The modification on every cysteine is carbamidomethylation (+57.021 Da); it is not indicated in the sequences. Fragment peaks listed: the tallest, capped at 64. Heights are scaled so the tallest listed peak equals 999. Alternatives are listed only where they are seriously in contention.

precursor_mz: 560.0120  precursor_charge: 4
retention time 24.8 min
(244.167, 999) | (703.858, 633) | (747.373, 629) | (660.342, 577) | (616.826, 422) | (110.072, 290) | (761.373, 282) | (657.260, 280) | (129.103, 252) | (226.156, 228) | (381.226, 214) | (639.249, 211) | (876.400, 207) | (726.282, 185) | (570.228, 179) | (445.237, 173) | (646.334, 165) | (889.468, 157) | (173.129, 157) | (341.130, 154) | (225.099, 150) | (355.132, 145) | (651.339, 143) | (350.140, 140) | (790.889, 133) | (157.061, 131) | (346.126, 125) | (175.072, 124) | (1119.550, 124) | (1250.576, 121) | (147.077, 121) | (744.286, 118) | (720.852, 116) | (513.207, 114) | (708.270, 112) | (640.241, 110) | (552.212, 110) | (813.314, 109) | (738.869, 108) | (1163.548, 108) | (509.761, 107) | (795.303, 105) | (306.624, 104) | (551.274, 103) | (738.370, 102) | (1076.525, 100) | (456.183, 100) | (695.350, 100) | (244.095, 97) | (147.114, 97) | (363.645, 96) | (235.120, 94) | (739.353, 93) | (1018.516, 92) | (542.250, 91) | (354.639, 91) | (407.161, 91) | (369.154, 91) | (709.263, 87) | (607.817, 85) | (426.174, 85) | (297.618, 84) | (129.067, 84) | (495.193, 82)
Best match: GSSHSNSSSSSLTEKDQHHPK (0.99)
Modifications: none; Elemental formula: C89H141N31O37; Precursor error: +3.8 ppm; Protein match: Protein FAM76B (FAM76B, Q5HYJ3); Position in protein: 150-170; Organism: Homo sapiens; Measured neutral mass: 2236.019 Da
Peaks accounted for: 147.114 (y(1) +K), 244.167 (y(2) +P), 381.226 (y(3) +H), 761.373 (y(6) +DQH), 889.468 (y(7) +K), 445.237 (y(7)++), 1018.516 (y(8) +E), 509.761 (y(8)++), 1119.550 (y(9) +T), 616.826 (y(10)++ +L), 660.342 (y(11)++ +S), 703.858 (y(12)++ +S), 747.373 (y(13)++ +S), 790.889 (y(14)++ +S), 369.154 (b(4)), 456.183 (b(5) +S), 570.228 (b(6) +N), 657.260 (b(7) +S), 129.103 (y(1)-H2O), 226.156 (y(2)-H2O), 551.274 (y(9)-H2O++), 607.817 (y(10)-H2O++), 651.339 (y(11)-H2O++), 695.350 (y(12)-NH3++), 738.370 (y(13)-H2O++), 639.249 (b(7)-H2O), 640.241 (b(7)-NH3), 726.282 (b(8)-H2O), 363.645 (b(8)-H2O++), 813.314 (b(9)-H2O), 407.161 (b(9)-H2O++), 147.077 (SS-CO internal), 157.061 (SS-H2O internal), 175.072 (SS internal), 225.099 (SH internal), 235.120 (HP internal), 244.095 (DQ internal), 426.174 (SHSN internal), 110.072 (Imm-H), 738.869 (y(13)-H2O++ iso1)

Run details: Source organism: Homo sapiens. Spectra were acquired by HCD fragmentation.